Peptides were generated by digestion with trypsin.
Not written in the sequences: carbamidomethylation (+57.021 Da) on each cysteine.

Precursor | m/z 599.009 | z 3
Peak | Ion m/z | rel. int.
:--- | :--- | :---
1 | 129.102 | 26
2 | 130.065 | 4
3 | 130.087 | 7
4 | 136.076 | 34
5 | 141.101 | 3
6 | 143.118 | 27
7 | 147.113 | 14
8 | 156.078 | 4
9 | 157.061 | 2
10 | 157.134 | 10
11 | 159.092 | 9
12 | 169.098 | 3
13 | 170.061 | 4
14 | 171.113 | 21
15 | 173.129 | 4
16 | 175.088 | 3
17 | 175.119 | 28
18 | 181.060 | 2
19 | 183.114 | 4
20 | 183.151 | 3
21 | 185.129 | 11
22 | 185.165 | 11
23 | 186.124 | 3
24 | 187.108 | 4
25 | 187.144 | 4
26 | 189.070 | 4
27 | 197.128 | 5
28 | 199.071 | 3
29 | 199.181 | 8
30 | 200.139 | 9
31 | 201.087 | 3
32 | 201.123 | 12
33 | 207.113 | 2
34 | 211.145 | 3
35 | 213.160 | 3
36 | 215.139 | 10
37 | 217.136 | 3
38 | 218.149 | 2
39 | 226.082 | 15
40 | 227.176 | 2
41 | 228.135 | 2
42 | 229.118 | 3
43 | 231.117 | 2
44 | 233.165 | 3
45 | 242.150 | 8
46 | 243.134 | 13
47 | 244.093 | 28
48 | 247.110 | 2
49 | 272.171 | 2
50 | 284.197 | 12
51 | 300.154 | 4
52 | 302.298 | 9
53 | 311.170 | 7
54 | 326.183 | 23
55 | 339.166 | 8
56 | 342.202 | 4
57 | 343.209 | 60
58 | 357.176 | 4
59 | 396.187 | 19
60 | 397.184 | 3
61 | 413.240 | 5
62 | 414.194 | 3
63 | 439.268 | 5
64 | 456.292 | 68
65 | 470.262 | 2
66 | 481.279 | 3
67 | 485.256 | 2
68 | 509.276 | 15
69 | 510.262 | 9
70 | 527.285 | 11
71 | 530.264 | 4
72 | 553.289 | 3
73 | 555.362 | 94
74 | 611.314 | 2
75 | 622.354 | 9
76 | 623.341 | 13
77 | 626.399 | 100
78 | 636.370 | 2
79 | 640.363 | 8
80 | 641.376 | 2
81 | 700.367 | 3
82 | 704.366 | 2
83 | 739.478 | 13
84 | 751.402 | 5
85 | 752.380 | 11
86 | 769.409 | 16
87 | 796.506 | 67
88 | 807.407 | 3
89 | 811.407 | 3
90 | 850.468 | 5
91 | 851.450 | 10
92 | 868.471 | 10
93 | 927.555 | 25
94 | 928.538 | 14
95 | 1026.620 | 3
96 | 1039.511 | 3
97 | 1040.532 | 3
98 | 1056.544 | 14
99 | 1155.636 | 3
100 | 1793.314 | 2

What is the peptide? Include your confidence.
ENIGLIEVMGLAVLPAR 99%

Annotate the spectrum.
141.101 [internal-PA-CO] | 143.118 [internal-IG-CO] | 157.134 [internal-LA-CO] | 169.098 [internal-PA] | 171.113 [internal-IG] | 175.119 [y1] | 183.151 [internal-LP-CO] | 185.129 [internal-LA] | 185.165 [internal-VL-CO] | 189.070 [internal-MG] | 199.181 [internal-LI-CO] | 200.139 [internal-NI-CO] | 201.123 [internal-EV-CO] | 211.145 [internal-LP] | 213.160 [internal-VL] | 215.139 [internal-IE-CO] | 226.082 [b2-H2O] | 227.176 [internal-LI] | 228.135 [internal-NI] | 229.118 [internal-EV] | 231.117 [internal-VM] | 242.150 [internal-GLA] | 243.134 [internal-IE] | 244.093 [b2] | 284.197 [internal-IGL] | 326.183 [y3-NH3] | 339.166 [b3-H2O] | 342.202 [internal-IEV] | 343.209 [y3] | 357.176 [b3] | 396.187 [b4-H2O] | 413.240 [internal-GLIE] | 414.194 [b4] | 439.268 [y4-NH3] | 456.292 [y4] | 509.276 [b5-H2O] | 510.262 [b5-NH3] | 527.285 [b5] | 555.362 [y5] | 622.354 [b6-H2O] | 623.341 [b6-NH3] | 626.399 [y6] | 640.363 [b6] | 739.478 [y7] | 751.402 [b7-H2O] | 752.380 [b7-NH3] | 769.409 [b7] | 796.506 [y8] | 850.468 [b8-H2O] | 851.450 [b8-NH3] | 868.471 [b8] | 927.555 [y9] | 1026.620 [y10] | 1039.511 [b10-NH3] | 1056.544 [b10] | 1155.636 [y11]

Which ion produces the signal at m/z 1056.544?
m/z 1056.544 represents b10, namely the first 10 residues (ENIGLIEVMG), charge 1+.

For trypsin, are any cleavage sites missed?
No.